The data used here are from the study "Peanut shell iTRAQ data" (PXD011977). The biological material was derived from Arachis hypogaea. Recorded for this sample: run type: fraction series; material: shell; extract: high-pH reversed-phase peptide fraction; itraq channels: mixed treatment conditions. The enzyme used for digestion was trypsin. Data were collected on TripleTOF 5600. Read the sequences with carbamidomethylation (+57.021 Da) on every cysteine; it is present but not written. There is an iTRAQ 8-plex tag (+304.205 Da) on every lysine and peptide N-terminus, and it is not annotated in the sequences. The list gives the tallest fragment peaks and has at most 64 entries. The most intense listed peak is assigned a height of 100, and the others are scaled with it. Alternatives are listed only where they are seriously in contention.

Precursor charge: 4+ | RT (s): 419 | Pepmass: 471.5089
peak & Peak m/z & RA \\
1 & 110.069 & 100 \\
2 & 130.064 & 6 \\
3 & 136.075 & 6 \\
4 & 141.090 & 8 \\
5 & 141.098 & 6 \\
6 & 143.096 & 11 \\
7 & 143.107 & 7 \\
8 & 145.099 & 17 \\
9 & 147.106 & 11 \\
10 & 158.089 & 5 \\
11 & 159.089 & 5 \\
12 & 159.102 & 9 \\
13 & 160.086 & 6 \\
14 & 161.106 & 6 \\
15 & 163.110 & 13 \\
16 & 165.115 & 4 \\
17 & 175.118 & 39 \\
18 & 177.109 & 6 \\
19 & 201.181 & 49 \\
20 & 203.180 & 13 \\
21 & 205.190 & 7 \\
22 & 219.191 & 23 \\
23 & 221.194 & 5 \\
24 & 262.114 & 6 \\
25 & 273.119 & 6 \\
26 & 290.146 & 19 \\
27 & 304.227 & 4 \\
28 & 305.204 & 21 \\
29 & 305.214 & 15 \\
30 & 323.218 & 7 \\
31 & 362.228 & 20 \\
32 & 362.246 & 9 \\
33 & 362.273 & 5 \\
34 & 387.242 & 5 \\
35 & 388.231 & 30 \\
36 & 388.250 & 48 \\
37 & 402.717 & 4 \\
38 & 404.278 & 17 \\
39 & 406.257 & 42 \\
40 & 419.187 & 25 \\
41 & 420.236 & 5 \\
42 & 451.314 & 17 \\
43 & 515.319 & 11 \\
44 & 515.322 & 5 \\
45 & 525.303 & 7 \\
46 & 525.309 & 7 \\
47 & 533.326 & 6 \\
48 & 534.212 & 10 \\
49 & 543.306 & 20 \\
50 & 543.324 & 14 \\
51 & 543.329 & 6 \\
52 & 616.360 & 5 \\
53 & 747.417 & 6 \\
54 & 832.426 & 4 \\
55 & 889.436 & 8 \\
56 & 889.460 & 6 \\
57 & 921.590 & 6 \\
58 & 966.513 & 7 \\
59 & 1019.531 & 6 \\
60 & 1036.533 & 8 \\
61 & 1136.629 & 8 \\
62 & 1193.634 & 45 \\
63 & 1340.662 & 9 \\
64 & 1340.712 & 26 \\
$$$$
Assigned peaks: 110.069 [imm H], 175.118 [y1+], 273.119 [y2-NH3+], 290.146 [y2+], 305.214 [intact tag], 402.717 [b5++], 406.257 [b1+], 419.187 [y3+], 515.322 [a2+], 525.309 [b2-H2O+], 534.212 [y4+], 543.324 [b2+], 747.417 [b4+], 966.513 [y5+], 1136.629 [y7+], 1193.634 [y8+], 1340.712 [y9+]
Candidates: {"THFGGLKDEDR": 0.99}
Modifications: only the fixed ones | Molecular formula: C68[13C]14H131N23[15N]2O25 | Precursor error: -5.0 ppm | Matched intensity: 42% | Bond coverage: 10 of 10 | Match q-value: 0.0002 | Neutral mass: 1882.006 Da | Order taken from the database: none